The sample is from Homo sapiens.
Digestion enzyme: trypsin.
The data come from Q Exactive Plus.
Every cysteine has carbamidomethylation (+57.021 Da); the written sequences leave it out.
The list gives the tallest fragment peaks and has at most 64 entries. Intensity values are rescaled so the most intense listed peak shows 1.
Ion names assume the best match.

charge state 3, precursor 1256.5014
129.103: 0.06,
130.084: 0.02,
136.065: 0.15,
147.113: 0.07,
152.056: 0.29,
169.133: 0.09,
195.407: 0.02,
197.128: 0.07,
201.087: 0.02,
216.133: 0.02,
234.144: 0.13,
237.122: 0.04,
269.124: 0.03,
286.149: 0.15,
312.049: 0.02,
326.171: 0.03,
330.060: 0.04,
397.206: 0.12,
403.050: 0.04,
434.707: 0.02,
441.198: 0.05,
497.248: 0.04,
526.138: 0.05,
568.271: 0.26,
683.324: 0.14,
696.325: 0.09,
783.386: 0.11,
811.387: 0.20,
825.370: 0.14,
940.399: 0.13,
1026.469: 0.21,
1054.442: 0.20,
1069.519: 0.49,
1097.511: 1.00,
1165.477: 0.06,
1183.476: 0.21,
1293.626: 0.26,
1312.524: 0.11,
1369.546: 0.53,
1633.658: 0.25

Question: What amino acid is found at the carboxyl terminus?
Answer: K, that is, lysine.

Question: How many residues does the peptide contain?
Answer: Its length is 35 residues.

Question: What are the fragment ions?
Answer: 147.113 [y1+], 234.144 [y2+], 397.206 [y3+], 568.271 [y5+], 696.325 [y6+], 825.370 [y7+], 940.399 [y8+], 1054.442 [y9+], 1183.476 [y10+], 1312.524 [y11+], 1369.546 [y12+], 1633.658 [y14+], 286.149 [b2+], 497.248 [b5+], 683.324 [b6+], 811.387 [b8+], 434.707 [b9++], 1026.469 [b11+], 1097.511 [b12+], 1293.626 [b14+], 129.103 [y1-H2O+], 130.084 [y1-NH3+], 216.133 [y2-H2O+], 1165.477 [y10-H2O+], 269.124 [b2-NH3+], 783.386 [a8+], 1069.519 [a12+], 169.133 [internal-PV-CO], 197.128 [internal-PV], 201.087 [internal-AE], 326.171 [internal-PVE], 441.198 [internal-PVED]

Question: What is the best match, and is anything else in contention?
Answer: {"REPGGWGAGASAPVEDDS[+79.9663]DAETYGEENDEQGNYSK": "high"}

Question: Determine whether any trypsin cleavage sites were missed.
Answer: 1 (after R1).